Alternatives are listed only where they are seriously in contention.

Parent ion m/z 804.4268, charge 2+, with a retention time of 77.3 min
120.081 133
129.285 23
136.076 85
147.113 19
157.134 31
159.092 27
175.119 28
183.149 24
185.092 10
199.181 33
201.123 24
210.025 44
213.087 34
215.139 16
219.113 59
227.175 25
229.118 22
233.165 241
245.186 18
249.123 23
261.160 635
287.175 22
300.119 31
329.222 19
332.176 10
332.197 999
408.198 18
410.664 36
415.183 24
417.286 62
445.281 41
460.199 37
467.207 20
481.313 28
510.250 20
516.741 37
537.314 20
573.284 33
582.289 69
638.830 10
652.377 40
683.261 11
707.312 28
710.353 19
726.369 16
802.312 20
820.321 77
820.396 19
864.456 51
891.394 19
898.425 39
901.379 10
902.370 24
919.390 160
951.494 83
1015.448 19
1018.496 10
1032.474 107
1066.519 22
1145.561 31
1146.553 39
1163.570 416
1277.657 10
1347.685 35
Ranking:
- IFALPDSPDGNHVLL | 0.99
Modifications: none
Molecular formula: C74H114N18O22
Monoisotopic mass: 1606.8355 Da
Share of listed intensity explained: 71%
Source protein: PurE domain-containing protein (PLOB_00032840, A0ABN8P379)
Protein's organism: Porites lobata
Measured neutral mass: 1606.839 Da
Peptide ends: one end was not made by the enzyme
Residues the ladder does not order: I1-F2, P8-D9, G10-N11, H12-V13
What each peak is:
  120.081 immonium F
  185.092 internal SP
  213.087 internal PD
  219.113 internal FA
  227.175 y2-H2O
  233.165 a2
  245.186 y2
  261.160 b2
  300.119 internal PDS
  332.197 b3
  408.198 internal GNHV
  417.286 a4
  445.281 b4
  481.313 y4
  573.284 y11-H2O++
  582.289 y11++
  638.830 y12++
  652.377 y6
  864.456 y8
  951.494 y9
  1066.519 y10
  1145.561 y11-H2O
  1163.570 y11
  1347.685 y13

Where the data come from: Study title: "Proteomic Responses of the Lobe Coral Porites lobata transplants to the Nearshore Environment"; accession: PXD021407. Sample origin: Porites lobata. Experimental condition: material: coral fragment; extract: host S9 post-mitochondrial protein fraction, tryptic digest. The enzyme used for digestion was trypsin. The instrument was Q Exactive, and the fragmentation method was HCD.